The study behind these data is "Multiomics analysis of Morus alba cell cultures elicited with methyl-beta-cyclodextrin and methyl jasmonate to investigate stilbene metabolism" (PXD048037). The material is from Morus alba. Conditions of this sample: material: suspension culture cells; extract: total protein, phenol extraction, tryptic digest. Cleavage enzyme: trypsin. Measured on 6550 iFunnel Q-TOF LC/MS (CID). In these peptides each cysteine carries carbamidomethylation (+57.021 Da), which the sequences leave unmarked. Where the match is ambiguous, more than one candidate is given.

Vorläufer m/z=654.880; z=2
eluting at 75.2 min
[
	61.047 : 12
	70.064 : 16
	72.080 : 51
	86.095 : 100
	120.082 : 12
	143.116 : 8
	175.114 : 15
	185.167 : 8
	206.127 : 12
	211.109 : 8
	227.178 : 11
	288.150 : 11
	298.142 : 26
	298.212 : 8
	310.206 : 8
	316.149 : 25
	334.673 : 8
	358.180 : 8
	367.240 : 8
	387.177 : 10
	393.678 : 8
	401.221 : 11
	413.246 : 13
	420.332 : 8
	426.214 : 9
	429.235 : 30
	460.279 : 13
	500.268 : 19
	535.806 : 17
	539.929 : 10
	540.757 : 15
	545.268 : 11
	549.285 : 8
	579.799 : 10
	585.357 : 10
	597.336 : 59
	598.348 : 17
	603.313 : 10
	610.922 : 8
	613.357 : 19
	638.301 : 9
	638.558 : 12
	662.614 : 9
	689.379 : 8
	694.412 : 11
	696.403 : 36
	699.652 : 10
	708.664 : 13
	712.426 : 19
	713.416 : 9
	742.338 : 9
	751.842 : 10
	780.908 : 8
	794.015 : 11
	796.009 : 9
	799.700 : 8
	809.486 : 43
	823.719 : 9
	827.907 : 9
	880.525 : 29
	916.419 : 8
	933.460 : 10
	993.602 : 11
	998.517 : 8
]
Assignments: no ion series assigned
Best match: not identified
Measured neutral mass: 1307.745 Da